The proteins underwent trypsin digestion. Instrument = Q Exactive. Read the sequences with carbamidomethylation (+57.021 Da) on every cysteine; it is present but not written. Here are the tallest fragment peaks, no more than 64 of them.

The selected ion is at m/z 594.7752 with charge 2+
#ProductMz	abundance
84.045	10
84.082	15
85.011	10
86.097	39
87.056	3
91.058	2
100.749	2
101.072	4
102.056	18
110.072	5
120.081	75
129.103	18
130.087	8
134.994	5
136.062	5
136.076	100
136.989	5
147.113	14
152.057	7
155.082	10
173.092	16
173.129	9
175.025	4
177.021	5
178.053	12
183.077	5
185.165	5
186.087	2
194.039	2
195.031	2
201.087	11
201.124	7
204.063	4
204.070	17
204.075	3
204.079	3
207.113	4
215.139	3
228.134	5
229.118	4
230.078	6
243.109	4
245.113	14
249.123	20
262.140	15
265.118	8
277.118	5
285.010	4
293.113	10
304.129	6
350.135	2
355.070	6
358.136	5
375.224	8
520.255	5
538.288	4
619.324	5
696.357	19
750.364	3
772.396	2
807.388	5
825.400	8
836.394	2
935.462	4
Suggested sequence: EAYEGTYIDK (0.99)
Modified residues: none | Chemical formula: C53H77N11O20 | Matched intensity: 55% | Bonds covered: 7 of 9 | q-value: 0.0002 | Precursor neutral mass: 1187.536 Da
Interpreted peaks:
| m/z | ion |
|---|---|
| 84.045 | imm. E-H2O |
| 84.082 | imm. K-NH3 |
| 86.097 | imm. L/I |
| 102.056 | a1 |
| 129.103 | y1-H2O |
| 130.087 | y1-NH3 |
| 136.076 | imm. Y |
| 147.113 | y1 |
| 173.092 | a2 |
| 183.077 | b2-H2O |
| 201.087 | b2 |
| 201.124 | ID-CO internal |
| 229.118 | ID internal |
| 245.113 | y2-NH3 |
| 262.140 | y2 |
| 265.118 | TY internal |
| 293.113 | YE internal |
| 350.135 | YEG internal |
| 375.224 | y3 |
| 538.288 | y4 |
| 696.357 | y6 |
| 807.388 | y7-H2O |
| 825.400 | y7 |